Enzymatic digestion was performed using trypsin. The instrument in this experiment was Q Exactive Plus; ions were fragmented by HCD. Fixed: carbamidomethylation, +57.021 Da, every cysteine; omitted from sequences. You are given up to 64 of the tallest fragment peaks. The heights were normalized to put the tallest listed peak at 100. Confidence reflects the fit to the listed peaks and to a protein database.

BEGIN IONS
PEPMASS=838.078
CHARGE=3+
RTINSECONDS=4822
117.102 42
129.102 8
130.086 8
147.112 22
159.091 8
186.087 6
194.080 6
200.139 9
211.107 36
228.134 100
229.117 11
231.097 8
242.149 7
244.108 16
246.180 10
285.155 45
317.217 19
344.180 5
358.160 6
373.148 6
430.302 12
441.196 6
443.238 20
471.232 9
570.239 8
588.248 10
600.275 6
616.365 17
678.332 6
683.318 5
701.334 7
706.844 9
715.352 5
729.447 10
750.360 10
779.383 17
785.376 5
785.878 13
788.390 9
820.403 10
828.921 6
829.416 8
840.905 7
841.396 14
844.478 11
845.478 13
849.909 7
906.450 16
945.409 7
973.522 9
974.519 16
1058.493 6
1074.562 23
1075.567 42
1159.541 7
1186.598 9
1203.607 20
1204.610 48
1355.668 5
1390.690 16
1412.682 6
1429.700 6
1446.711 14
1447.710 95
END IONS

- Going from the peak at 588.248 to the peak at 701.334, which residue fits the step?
  A residue mass of 113.084, that of leucine or isoleucine (L/I), matches the observed gap of 113.086.

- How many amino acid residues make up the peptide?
  23 residues.

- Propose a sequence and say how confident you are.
  - LDETEIIQASGPVTLCHVDDATK | 99%

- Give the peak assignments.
  y1 = 147.11; y7 = 785.38; y8 = 945.41; y9 = 1058.49; y10 = 1159.54; y12 = 1355.67; y12^2 = 678.33; y13 = 1412.68; y13^2 = 706.84; y14^2 = 750.36; y15^2 = 785.88; y16^2 = 849.91; y17^2 = 906.45; b2 = 229.12; b3 = 358.16; b5 = 588.25; b6 = 701.33; y1-H2O = 129.10; y1-NH3 = 130.09; y16-H2O^2 = 840.91; y16-NH3^2 = 841.40; b2-H2O = 211.11; b4-H2O = 441.20; b5-H2O = 570.24; b6-H2O = 683.32; internal TEI = 344.18
Probable co-eluting peptide: VQGWETEDLGEIAVK (2+), giving b2 = 228.13; y2 = 246.18; b3 = 285.16; y3 = 317.22; y4 = 430.30; b4 = 471.23; b5 = 600.28; y6 = 616.37; y7 = 729.45; y8 = 844.48; y9 = 973.52; y10 = 1074.56; y11 = 1203.61; y13 = 1446.71